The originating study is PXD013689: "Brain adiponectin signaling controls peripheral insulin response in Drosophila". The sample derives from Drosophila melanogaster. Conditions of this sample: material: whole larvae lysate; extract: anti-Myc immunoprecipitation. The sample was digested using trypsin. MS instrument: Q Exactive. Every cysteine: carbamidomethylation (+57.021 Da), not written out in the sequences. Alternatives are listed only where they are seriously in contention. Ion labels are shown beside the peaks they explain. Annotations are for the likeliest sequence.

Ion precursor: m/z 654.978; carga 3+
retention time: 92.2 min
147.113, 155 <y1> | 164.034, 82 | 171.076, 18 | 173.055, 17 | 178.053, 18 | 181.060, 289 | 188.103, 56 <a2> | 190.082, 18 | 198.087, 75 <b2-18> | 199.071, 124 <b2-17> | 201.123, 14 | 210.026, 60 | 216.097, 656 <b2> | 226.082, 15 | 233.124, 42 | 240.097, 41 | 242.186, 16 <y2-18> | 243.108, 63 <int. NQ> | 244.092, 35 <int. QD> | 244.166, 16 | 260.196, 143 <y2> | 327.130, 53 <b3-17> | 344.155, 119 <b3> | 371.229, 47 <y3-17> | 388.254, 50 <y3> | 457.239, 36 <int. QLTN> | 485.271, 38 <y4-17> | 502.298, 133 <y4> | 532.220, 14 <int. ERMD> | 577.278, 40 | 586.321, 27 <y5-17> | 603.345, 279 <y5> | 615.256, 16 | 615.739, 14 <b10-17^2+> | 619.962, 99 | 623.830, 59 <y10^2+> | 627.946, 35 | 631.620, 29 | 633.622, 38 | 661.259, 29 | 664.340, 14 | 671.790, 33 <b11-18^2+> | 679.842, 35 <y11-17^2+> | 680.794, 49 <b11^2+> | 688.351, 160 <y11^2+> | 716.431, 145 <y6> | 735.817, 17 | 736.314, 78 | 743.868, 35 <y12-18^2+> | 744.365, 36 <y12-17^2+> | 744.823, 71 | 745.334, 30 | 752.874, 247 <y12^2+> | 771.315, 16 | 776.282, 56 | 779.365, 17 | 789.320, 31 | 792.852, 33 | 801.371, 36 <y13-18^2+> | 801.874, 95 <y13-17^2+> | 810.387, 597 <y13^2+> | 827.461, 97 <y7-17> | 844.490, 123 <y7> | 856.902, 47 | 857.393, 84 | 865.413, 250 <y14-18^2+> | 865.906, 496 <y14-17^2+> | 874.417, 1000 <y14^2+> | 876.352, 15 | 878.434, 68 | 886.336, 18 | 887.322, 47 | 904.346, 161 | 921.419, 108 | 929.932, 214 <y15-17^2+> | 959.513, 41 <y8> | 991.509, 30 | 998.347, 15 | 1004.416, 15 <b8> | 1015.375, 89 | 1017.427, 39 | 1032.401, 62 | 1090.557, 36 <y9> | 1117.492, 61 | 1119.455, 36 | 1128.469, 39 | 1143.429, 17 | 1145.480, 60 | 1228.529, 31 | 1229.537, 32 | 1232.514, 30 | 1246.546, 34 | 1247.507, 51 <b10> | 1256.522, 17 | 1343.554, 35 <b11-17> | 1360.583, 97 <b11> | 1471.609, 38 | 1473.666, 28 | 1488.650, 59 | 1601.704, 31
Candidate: SQQDEERMDQLTNQLK
Assignment confidence: 99%
Molecular formula: C78H131N25O32S
Calculated monoisotopic mass: 1961.9113 Da
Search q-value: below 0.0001
Protein's organism: Drosophila melanogaster
Observed mass: 1961.912 Da
Order not shown by the fragments: S1-Q2